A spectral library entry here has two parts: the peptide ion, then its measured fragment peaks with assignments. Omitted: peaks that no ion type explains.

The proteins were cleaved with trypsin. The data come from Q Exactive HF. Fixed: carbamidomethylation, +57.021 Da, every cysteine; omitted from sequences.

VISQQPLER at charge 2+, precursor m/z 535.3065
84.045 5 imm(E-H2O)
86.097 100 imm(L/I)
101.072 11 imm(Q)
175.119 20 y1
185.165 79 a2
201.124 4 int IS
213.160 18 b2
216.098 11 int SQ
304.162 3 y2
344.158 3 int SQQ
497.272 3 y4-NH3
514.300 18 y4
642.354 4 y5
857.448 7 y7
Confidence in the match: 0.99

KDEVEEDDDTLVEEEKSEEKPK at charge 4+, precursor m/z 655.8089
187.144 14 int TL-CO
201.124 18 int EV-CO
203.067 10 int DD-CO
215.140 23 int TL
226.120 14 b2-H2O
226.155 16 y2-H2O
229.118 17 int EV
231.061 14 int DD
241.082 14 int EE-H2O
244.129 13 b2
244.166 65 y2
245.077 13 int DE
259.093 12 int EE
372.261 13 y3
373.172 11 b3
472.242 28 b4
543.280 11 y9-H2O^2+
552.283 11 y9^2+
601.286 32 b5
607.799 27 y10-H2O^2+
616.806 50 y10^2+
666.340 100 y11^2+
717.379 31 y6
722.880 36 y12^2+
730.328 15 b6
773.408 19 y13^2+
830.924 15 y14^2+
960.382 18 b8
974.522 11 y8
1075.404 22 b9
1103.561 12 y9
1158.440 19 b10-H2O
1176.458 17 b10
Confidence in the match: 0.99

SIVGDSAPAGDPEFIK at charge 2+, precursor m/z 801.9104
120.081 8 imm(F)
129.103 14 y1-H2O
130.087 8 y1-NH3
147.113 16 y1
157.098 6 int VG
173.129 100 a2
201.124 90 b2
227.103 11 int PE
242.077 9 int GDS-H2O
260.088 9 int GDS
260.197 10 y2
272.125 25 int VGD
282.182 7 b3-H2O
300.192 9 b3
331.126 8 int GDSA
341.147 30 int PAGD
359.157 8 int VGDS
374.171 22 int PEF
407.267 8 y3
487.256 17 y9^2+
633.363 73 y5
805.413 6 y7
973.501 51 y9
1044.545 7 y10
Confidence in the match: 0.99

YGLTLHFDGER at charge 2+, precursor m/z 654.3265
110.072 58 imm(H)
120.081 11 imm(F)
136.076 100 imm(Y)
143.118 22 int GL-CO
171.113 11 int GL
175.119 60 y1
187.145 21 int LT-CO
193.097 16 a2
197.129 11 int LT-H2O
215.139 20 int LT
221.092 71 b2
251.150 11 int LH
254.150 18 int GLT-H2O
272.161 21 int GLT
334.176 23 b3
352.198 9 int TLH
361.184 95 y3
380.673 44 y6^2+
417.214 30 b4-H2O
435.225 18 b4
476.211 22 y4
487.740 10 y8^2+
623.279 59 y5
760.339 71 y6
873.423 27 y7
974.470 19 y8
Confidence in the match: 0.99